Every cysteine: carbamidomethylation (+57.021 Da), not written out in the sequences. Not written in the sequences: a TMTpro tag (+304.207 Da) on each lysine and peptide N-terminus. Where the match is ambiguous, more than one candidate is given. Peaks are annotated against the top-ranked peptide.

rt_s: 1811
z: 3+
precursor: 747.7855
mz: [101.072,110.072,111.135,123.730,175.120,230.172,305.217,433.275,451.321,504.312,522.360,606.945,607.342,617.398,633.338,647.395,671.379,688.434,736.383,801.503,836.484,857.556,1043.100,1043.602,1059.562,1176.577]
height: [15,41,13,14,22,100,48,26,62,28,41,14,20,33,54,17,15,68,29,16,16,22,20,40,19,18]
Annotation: immonium Q 101.072 | intact tag 305.217 | b1 433.275 | y1 451.321 | b2 504.312 | b3 617.398 | b4 688.434
Proposed peptide: QALAIANQDKEK
Conf.: very strong
Modified residues: only the fixed ones
Molecular formula: C80[13C]21H172N20[15N]6O29
Calculated monoisotopic mass: 2240.3310 Da
Precursor error: +1.6 ppm
Matched intensity: 34%
Bonds covered: 5 of 11
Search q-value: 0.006
Protein's organism: Mus musculus
Order not fixed by the main ion series: I5-E11

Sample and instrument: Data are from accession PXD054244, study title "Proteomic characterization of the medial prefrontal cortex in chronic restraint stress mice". Taxonomy: Mus musculus. The protease used was trypsin. The spectra were recorded on Orbitrap Fusion Lumos.